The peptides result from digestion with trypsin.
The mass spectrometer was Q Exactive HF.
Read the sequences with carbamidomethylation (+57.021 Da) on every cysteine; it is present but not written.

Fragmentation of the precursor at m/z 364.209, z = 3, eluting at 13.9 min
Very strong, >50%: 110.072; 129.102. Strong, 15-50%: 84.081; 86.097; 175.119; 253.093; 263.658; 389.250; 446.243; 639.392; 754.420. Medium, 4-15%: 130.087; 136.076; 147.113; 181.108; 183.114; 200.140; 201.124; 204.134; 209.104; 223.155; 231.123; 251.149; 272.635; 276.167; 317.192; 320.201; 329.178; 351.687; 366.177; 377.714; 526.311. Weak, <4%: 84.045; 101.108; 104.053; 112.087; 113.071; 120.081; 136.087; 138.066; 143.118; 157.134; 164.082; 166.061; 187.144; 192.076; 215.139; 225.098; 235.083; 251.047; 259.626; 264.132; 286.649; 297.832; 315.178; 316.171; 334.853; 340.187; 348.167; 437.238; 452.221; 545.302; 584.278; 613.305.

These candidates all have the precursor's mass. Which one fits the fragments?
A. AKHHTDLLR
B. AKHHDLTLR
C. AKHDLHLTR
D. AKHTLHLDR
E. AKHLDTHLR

C
A count of matched b and y ions gives 5 for A, 7 for B, 13 for C, 6 for D and 7 for E.

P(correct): 0.99
Interpreted peaks: y1 +R = 175.119, y2 +T = 276.167, y3 +L = 389.250, y4 +H = 526.311, y4 2+ = 263.658, y5 +L = 639.392, y5 2+ = 320.201, y6 +D = 754.420, y6 2+ = 377.714, y7 2+ +H = 446.243, y7 3+ = 297.832, b2 +AK = 200.140, b4 +HD = 452.221, b6 2+ +LH = 351.687, y7-H2O 2+ = 437.238, b2-NH3 = 183.114, LT-CO internal = 187.144, LT internal = 215.139, LH-CO internal = 223.155, HD-CO internal = 225.098, LH internal = 251.149, HD internal = 253.093, HDL internal = 366.177, Imm-K-NH3 = 84.081, Imm-L/I = 86.097, Imm-K = 101.108, Imm-H = 110.072, Imm-R-NH3 = 112.087